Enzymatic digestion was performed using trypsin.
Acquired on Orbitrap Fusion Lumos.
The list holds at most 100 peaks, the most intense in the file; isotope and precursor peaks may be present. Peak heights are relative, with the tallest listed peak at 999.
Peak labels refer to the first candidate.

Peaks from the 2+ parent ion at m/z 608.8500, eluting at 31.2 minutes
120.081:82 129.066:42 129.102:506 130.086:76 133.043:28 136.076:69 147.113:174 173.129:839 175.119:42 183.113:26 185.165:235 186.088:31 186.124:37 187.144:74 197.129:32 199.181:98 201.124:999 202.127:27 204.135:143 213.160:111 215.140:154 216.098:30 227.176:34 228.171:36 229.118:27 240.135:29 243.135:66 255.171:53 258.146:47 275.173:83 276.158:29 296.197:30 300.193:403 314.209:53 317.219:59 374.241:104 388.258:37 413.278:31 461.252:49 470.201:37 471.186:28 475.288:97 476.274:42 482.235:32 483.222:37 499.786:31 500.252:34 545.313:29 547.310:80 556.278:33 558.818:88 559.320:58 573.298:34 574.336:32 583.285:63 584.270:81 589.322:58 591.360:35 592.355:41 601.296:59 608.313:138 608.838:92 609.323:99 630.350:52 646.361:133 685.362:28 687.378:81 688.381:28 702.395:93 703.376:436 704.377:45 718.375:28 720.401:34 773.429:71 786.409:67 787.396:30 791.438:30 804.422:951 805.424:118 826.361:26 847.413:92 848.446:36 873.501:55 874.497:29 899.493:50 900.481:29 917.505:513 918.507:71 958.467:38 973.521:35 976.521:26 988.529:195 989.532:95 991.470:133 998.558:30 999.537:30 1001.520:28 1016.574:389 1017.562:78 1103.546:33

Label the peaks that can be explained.
147.113,y1
204.135,y2
317.219,y3
374.241,y4
475.288,y5
703.376,y8
804.422,y9
917.505,y10
1016.574,y11
201.124,b2
300.193,b3
413.278,b4
900.481,b10
129.102,y1-H2O
130.086,y1-NH3
186.124,y2-H2O
685.362,y8-H2O
786.409,y9-H2O
787.396,y9-NH3
899.493,y10-H2O
998.558,y11-H2O
499.786,y11-H2O++
183.113,b2-H2O
173.129,a2
185.165,int VI-CO
187.144,int IT-CO
197.129,int IT-H2O
213.160,int VI
215.140,int IT
216.098,int NT
296.197,int VIT-H2O
314.209,int VIT
202.127,b2 isotope
704.377,y8 isotope
805.424,y9 isotope
918.507,y10 isotope

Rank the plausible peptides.
1. TVVITGGNTGIGK (prob. 99%)

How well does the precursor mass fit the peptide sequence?
Computed m/z 608.8484, giving +2.6 ppm error.

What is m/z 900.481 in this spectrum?
At m/z 900.481: b10, corresponding to the first 10 residues (TVVITGGNTG), charge 1+.

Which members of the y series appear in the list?
y1, y2, y3, y4, y5, y8, y9, y10 and y11.